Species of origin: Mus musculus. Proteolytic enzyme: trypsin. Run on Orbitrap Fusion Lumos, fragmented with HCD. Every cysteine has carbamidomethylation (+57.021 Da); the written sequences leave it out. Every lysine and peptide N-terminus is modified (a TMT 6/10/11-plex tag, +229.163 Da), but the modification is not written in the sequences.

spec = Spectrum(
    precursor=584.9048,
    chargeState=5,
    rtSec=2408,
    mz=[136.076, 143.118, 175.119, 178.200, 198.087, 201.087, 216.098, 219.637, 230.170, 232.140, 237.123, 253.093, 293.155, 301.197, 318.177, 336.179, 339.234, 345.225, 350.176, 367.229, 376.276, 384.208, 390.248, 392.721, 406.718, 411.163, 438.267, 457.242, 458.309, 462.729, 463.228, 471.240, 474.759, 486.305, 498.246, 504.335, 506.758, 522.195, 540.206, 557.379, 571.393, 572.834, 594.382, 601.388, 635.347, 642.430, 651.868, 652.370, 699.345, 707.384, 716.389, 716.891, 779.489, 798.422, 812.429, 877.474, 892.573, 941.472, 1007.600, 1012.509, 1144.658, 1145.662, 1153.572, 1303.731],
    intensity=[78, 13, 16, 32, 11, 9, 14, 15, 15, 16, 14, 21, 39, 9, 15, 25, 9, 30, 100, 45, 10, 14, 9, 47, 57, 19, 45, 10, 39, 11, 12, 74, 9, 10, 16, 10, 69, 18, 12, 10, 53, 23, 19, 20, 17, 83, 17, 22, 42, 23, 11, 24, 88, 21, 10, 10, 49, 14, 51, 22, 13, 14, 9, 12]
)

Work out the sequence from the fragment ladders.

Taking the precursor at m/z 584.9048 with its charge of 5+, we get a neutral mass of 2919.488 Da.

From the C-terminus, the y series, with water plus one proton (19.018) as its origin:
y1 175.119: +156.101 = R
y2 232.140: +57.021 = G
y3 345.225: +113.085 = L/I
y4 458.309: +113.084 = L/I
y5 571.393: +113.084 = L/I
y6 642.430: +71.037 = A
y7 779.489: +137.059 = H
y8 892.573: +113.084 = L/I
y9 1007.600: +115.027 = D
y10 1144.658: +137.058 = H
Mass difference, last y ion to MH+: 1775.84 = a gap, not read here

b ions read from the N-terminal end; the starting point is a proton (1.007):
b1 367.229: +366.222 = H with the terminal +229.16
b2 438.267: +71.038 = A
b4 699.345: +261.078 = a gap (could be C(+57.02) + T, or M(+15.99) + N, in either order)
b5 812.429: +113.084 = L/I
b6 941.472: +129.043 = E
b7 1012.509: +71.037 = A

From b 1012.509, y 1144.658 and the neutral mass: 764.34 = a gap, not read here

These singly charged ions give only part of the sequence: HA[261.078 Da]LEA[764.34 Da]HDLHALLLGR. Leu and Ile weigh the same, so both are written L.

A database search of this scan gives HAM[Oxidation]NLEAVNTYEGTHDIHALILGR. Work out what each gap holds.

The gap of 261.078 is M[Oxidation]N, calculated 261.078.
The gap of 764.34 is VNTYEGT, calculated 764.334.
Whole peptide: calculated 2919.486 Da, measured 2919.488.

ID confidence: 0.99
Explained peaks: b4(2+) at 350.18 | y7 at 779.49 | y6 at 642.43 | Y immonium at 136.08 | b6(2+) at 471.24 | b7(2+) at 506.76 | b5(2+) at 406.72 | y5 at 571.39 | y9 at 1007.60 | y8 at 892.57 | b1 at 367.23 | b2 at 438.27 | b4 at 699.35 | y4 at 458.31 | b3(2+) at 293.16 | y3 at 345.23 | y10(2+) at 572.83 | y13-H2O(2+) at 707.38 | y12(2+)+i at 652.37 | b7 at 1012.51 | HD internal at 253.09 | GTHD internal at 411.16 | b4-CH4SO at 635.35 | y12(2+) at 651.87 | y1 at 175.12 | y2 at 232.14 | b7-NH3(2+) at 498.25 | cleaved tag at 230.17 | b2(2+) at 219.64 | b6 at 941.47 | NT internal at 216.10 | y10+i at 1145.66 | y10 at 1144.66 | b6-NH3(2+)+i at 463.23 | y13(2+) at 716.39 | NT-H2O internal at 198.09 | b6-NH3(2+) at 462.73 | b6-CH4SO at 877.47 | b5 at 812.43 | EA internal at 201.09 | y7(2+) at 390.25 | a1 at 339.23
Probable second peptide in the scan: GPPLWEEDPGAK/3 at m/z 585.32, with y1 at 376.28 | y3 at 504.34 | b4 at 594.38 | y4 at 601.39 | b8 at 1153.57